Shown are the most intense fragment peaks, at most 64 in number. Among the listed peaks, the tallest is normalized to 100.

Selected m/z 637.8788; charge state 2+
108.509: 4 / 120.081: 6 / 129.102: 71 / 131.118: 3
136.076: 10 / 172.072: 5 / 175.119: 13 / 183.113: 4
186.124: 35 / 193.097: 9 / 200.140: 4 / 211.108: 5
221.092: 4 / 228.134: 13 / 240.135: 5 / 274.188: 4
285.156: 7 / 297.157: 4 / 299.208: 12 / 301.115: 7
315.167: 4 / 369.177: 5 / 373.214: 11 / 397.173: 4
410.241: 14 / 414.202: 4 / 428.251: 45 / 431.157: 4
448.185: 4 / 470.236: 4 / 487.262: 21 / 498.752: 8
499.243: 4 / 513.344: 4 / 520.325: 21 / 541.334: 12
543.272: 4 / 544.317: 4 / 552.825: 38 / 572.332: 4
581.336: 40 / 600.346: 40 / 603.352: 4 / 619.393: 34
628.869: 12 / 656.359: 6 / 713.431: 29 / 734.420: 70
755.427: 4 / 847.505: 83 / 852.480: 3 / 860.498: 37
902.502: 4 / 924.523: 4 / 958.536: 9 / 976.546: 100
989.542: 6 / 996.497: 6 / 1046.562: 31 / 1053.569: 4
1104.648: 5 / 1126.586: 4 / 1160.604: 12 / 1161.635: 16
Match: LGKEIDVFVVR, probability 0.99
Modifications: none
Formula: C59H99N15O16
Theoretical neutral mass: 1273.7394 Da
Precursor error: +2.8 ppm
Assignments:
175.12 y1
274.19 y2
520.33 y4
619.39 y5
734.42 y6
847.51 y7
976.55 y8
1104.65 y9
552.83 y9++
581.34 y10++
299.21 b3
428.25 b4
541.33 b5
656.36 b6
755.43 b7
902.50 b8
958.54 y8-H2O
544.32 y9-NH3++
572.33 y10-H2O++
410.24 b4-H2O
513.34 a5
628.87 precursor-H2O++
186.12 int(GK)
297.16 int(GKE-H2O)
315.17 int(GKE)
120.08 immonium F
Another precursor seems to contribute: INGEFIINPTR/2 at m/z 637.35, with b2 228.13, b3 285.16, b4 414.20, y4 487.26, y5 600.35, y6 713.43, y7 860.50, y8 989.54, y9 1046.56, y10 1160.60

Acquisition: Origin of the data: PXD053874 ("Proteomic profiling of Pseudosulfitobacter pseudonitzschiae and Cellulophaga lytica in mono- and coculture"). Organisms in this study: Cellulophaga lytica and Pseudosulfitobacter pseudonitzschiae. Sample conditions: material: cells from agar colonies; medium: RMAR agar (1.2% agar). Digestion protease: trypsin. The measurements used Orbitrap Exploris 480 as the mass spectrometer and HCD for fragmentation.